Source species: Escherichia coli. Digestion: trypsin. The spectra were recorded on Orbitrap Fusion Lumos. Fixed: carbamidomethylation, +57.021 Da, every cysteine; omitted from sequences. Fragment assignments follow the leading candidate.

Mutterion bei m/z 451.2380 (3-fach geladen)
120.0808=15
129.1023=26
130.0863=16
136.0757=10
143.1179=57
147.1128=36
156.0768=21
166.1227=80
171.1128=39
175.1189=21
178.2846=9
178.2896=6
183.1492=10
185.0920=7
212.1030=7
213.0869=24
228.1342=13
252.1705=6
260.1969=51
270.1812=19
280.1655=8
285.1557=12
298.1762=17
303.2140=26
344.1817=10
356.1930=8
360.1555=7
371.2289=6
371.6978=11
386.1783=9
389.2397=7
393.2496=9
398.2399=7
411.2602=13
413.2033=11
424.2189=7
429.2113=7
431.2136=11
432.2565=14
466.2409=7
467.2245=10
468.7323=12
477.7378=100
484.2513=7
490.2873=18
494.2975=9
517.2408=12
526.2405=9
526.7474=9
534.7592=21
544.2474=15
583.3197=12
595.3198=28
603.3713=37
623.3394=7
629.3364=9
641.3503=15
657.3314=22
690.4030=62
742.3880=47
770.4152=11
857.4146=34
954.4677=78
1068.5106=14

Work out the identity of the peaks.
175.1189 = y(1), 303.2140 = y(2), 432.2565 = y(3), 595.3198 = y(4), 742.3880 = y(5), 371.6978 = y(5)++, 857.4146 = y(6), 429.2113 = y(6)++, 954.4677 = y(7), 477.7378 = y(7)++, 1068.5106 = y(8), 534.7592 = y(8)++, 171.1128 = b(2), 398.2399 = b(4), 468.7323 = y(7)-H2O++, 526.2405 = y(8)-NH3++, 143.1179 = a(2), 185.0920 = internal-PD-CO, 212.1030 = internal-NP, 213.0869 = internal-PD, 228.1342 = internal-IN, 285.1557 = internal-GIN, 360.1555 = internal-PDF, 120.0808 = F immonium, 136.0757 = Y immonium, 526.7474 = y(8)-NH3++ isotope

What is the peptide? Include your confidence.
LGINPDFYEKR (prob. 0.99)

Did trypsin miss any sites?
1, located after K10.

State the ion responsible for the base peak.
m/z 477.7378 = y(7)++; the last 7 residues (PDFYEKR), charge 2+.

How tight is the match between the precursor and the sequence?
Calculated m/z 451.2383 implies an error of -0.8 ppm.

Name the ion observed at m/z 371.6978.
m/z 371.6978 is labelled y(5)++, which refers to the last 5 residues (FYEKR), charge 2+.